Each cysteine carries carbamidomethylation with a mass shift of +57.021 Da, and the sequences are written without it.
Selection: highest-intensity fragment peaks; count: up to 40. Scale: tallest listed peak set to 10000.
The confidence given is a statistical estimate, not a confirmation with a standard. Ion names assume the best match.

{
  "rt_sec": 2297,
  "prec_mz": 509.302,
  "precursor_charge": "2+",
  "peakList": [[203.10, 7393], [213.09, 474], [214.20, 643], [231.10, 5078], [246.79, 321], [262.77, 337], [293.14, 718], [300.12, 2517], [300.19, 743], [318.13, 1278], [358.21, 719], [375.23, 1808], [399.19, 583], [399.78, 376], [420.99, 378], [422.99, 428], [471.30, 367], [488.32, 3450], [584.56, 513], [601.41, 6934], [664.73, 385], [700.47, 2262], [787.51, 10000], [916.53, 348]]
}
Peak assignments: y2 +K(+72.02)R = 375.23 | y3 +I = 488.32 | y4 +L = 601.41 | y5 +V = 700.47 | y6 +S = 787.51 | b2 +TE = 231.10 | b3 +S = 318.13 | y2-NH3 = 358.21 | y3-NH3 = 471.30 | b2-H2O = 213.09 | b3-H2O = 300.12 | b4-H2O = 399.19 | a2 = 203.10 | int SVL = 300.19
Putative peptide: TESVLIK(+72.02)R
ID confidence: fairly confident
PTMs: lactylation on K7
Molecular formula: C44H80N12O15
Matched intensity: 91%
Cleavages seen: 5 of 7
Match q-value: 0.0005
Source protein: Symplekin (SYMPK, Q92797)
Residues: 484-491
Taxon: Homo sapiens
Measured neutral mass: 1016.589 Da

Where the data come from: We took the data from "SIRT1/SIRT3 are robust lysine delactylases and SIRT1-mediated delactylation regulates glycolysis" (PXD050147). This sample is of Homo sapiens origin. The sample: strain: HepG2; material: cells; health: hepatoblastoma; genotype: wild type; extract: lysine lactylation peptide enrichment (pan anti-Kla). Proteins were cut into peptides with trypsin. MS instrument: Q Exactive HF | fragmentation: HCD.